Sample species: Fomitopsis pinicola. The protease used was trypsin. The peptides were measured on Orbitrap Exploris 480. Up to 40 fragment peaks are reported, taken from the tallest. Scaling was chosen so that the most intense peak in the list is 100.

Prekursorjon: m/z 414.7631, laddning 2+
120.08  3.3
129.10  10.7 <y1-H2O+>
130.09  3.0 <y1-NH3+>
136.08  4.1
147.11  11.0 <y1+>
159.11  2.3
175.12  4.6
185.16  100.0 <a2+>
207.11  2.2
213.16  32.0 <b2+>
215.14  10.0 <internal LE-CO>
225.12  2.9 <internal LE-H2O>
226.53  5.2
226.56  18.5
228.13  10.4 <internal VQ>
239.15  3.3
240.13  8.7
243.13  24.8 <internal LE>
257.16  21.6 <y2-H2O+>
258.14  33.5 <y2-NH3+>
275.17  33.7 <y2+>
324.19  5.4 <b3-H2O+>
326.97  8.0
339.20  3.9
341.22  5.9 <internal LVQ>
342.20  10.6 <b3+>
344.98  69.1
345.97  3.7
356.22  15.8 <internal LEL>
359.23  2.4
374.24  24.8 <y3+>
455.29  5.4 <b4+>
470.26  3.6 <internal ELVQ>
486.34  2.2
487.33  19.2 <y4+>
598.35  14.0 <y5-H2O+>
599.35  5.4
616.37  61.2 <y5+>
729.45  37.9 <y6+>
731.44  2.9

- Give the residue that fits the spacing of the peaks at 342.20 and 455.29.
  The match is leucine or isoleucine (L/I): gap 113.09, residue mass 113.08.

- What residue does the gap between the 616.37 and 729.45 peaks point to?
  The two peaks differ by 113.08; this matches leucine or isoleucine (L/I), residue mass 113.08.

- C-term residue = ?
  Lysine [K].

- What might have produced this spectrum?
  VLELVQK
Match confidence: 99%
Close rivals: none in contention